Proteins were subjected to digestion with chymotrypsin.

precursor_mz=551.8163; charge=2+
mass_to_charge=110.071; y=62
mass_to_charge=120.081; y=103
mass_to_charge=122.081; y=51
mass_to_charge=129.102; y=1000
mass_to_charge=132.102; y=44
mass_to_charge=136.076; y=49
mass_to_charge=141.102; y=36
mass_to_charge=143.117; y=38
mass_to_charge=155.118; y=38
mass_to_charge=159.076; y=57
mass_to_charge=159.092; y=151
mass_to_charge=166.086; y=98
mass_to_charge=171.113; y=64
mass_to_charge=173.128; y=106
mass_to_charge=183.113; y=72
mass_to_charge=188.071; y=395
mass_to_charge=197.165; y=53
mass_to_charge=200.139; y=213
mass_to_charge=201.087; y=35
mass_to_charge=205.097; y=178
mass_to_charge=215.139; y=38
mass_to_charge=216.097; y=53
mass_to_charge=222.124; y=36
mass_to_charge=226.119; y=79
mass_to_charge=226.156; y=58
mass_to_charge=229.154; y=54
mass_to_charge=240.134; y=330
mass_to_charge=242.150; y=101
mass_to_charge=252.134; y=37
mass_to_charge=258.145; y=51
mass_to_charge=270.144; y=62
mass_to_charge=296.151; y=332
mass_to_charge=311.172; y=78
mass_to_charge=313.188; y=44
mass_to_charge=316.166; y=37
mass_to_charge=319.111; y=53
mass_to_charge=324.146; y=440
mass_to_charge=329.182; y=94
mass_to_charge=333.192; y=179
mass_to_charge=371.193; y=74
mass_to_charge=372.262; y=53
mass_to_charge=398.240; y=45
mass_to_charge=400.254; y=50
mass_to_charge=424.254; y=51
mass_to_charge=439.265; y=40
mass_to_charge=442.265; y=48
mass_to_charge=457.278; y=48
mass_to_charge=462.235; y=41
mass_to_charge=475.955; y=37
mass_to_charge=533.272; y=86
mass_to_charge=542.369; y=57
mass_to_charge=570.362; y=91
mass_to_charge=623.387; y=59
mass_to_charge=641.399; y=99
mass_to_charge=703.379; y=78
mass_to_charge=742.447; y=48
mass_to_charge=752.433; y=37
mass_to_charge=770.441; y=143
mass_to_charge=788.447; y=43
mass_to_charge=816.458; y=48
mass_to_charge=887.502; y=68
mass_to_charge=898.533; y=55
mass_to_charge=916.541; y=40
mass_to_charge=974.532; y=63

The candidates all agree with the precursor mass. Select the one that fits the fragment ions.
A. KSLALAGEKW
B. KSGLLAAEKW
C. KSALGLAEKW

Answer: C
Matching b and y ions: 10 for A, 10 for B and 14 for C.

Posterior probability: 0.99
Peak identities: {"y1 +W": 205.10, "y2 +K": 333.19, "y3 +E": 462.24, "y4 +A": 533.27, "y6 +GL": 703.38, "y7 +L": 816.46, "y8 +A": 887.50, "y9 +S": 974.53, "b4": 400.25, "b5 +G": 457.28, "b6 +L": 570.36, "b7 +A": 641.40, "b8 +E": 770.44, "b9 +K": 898.53, "y2-NH3": 316.17, "b3-NH3": 270.14, "b5-H2O": 439.27, "b7-H2O": 623.39, "b8-H2O": 752.43, "a4": 372.26, "a6": 542.37, "a8": 742.45, "ALG internal": 242.15, "AEK-H2O internal": 311.17, "AEK internal": 329.18, "GLAE internal": 371.19, "LAEK internal": 442.27, "immonium W": 159.09}